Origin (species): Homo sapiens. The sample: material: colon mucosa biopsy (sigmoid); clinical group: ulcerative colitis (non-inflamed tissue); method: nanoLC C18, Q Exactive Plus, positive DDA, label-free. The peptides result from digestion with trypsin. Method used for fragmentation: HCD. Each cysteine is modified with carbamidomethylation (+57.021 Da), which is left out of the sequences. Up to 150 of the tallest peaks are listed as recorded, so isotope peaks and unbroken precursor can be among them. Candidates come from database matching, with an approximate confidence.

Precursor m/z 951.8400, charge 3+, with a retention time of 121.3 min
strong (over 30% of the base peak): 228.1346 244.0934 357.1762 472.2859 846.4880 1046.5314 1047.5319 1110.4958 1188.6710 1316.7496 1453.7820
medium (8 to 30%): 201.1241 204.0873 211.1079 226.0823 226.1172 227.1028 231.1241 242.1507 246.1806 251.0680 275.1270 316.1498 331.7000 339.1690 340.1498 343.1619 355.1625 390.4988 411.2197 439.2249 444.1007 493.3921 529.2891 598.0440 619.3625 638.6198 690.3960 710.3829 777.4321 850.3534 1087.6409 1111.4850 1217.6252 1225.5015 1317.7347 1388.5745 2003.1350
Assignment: INEVQTDVGVDTKHQTLQGVAFPISR at M+1
Reliability: fairly high
Modifications: none
Chemical formula: C124H202N36O41
Intensity explained: 54%
From protein: Twinfilin-1 (TWF1, Q12792)
Protein positions: 159-184
Taxon: Homo sapiens
Ions assigned:
201.1241  internal-IS
211.1079  b2-NH3
226.0823  internal-NE-H2O
228.1346  b2
242.1507  internal-LQ
244.0934  internal-NE
316.1498  internal-TDV
339.1690  b3-H2O
340.1498  b3-NH3
343.1619  internal-NEV
357.1762  b3
439.2249  b4-NH3
472.2859  y4
619.3625  y5
690.3960  y6
846.4880  y8
1087.6409  y10
1188.6710  y11
1316.7496  y12
1453.7820  y13